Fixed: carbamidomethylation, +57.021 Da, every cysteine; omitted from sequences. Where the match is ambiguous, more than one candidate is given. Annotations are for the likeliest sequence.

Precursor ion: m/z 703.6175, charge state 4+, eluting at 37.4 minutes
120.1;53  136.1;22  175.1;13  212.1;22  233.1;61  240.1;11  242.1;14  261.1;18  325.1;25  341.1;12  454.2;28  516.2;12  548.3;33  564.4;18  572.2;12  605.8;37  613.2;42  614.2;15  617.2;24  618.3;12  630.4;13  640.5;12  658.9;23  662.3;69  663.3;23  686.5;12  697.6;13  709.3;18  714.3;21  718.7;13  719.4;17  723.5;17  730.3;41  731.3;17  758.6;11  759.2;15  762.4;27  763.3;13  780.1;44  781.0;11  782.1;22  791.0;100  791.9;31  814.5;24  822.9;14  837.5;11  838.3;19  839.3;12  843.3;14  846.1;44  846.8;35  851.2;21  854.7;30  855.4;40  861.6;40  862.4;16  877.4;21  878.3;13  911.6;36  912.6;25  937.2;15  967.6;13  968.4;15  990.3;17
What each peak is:
175.1: y1 +R
572.2: y4 +LM[Oxidation]H
709.3: y5 +H
838.3: y6 +E
548.3: y9(2+) +SAV
605.8: y10(2+) +D
662.3: y11(2+) +L
762.4: y13(2+) +SI
791.0: y14(2+) +G
854.7: y15(2+) +Q
911.6: y16(2+) +L
968.4: y17(2+) +L
261.1: b2 +FL
714.3: b6
877.4: b7 +Y
454.2: b4-H2O
233.1: a2
120.1: F immonium
136.1: Y immonium
839.3: y6 iso1
878.3: b7 iso1
Candidate: FLPNLEYLLQGSILDSAVEHLM[Oxidation]HR
Match confidence: confident
Molecular formula: C127H199N33O37S
Theoretical neutral mass: 2810.4425 Da
Explained intensity: 43%
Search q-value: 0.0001
Measured neutral mass: 2810.441 Da
Order taken from the database: F1-L2, P3-E6, S12-I13, S16-V18, L21-H23

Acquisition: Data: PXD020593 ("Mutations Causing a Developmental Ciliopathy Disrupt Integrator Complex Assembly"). Species listed for the study: Drosophila melanogaster and Homo sapiens. Sample conditions: strain: S2. Enzyme used for proteolysis: trypsin. Run on Orbitrap Fusion. Fragment tolerance: 0.5 m/z.